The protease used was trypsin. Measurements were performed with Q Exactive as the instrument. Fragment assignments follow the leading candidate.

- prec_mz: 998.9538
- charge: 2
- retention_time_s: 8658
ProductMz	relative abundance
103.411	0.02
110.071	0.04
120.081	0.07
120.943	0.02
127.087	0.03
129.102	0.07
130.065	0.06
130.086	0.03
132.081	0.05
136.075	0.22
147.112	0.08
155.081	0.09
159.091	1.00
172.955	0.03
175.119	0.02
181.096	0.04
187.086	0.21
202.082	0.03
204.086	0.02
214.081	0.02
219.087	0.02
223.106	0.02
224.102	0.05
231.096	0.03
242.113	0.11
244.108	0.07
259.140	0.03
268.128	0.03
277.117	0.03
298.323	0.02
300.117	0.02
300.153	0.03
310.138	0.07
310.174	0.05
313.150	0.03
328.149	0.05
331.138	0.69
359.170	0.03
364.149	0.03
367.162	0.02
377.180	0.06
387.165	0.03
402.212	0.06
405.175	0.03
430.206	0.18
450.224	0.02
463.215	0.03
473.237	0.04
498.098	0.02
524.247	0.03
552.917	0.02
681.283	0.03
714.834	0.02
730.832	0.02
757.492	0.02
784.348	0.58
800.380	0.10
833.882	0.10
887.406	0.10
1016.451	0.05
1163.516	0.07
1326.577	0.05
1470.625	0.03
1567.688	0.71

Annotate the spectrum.
y1	147.112
y2	310.174
y3	473.237
y6	800.380
y7	887.406
y8	1016.451
y9	1163.516
y10	1326.577
y12	1470.625
y13	1567.688
y13++	784.348
y14++	833.882
b3	331.138
b4	430.206
y1-H2O	129.102
y1-NH3	130.086
a4	402.212
int PG-CO	127.087
int PG	155.081
int PGS-H2O	224.102
int TE	231.096
int PGS	242.113
int GW	244.108
int FE	277.117
int PTE-H2O	310.138
int PTE	328.149
int FES	364.149
int PGSY	405.175
int PGSYFE	681.283
imm(F)	120.081
imm(Y)	136.075
imm(W)	159.091

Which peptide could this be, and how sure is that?
1. SGWVPGSYFESPTEYYK 0.99

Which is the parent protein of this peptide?
Immunoglobulin I-set domain containing protein (Bm2092, A0A4E9FFJ6), residues 116 to 132 (other genes whose proteins hold it: 1).

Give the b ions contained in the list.
b3 and b4.

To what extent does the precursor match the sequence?
The theoretical value, m/z 998.9518, yields a relative error of +2.0 ppm.

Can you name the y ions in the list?
y1, y2, y3, y6, y7, y8, y9, y10, y12, y13 and y14.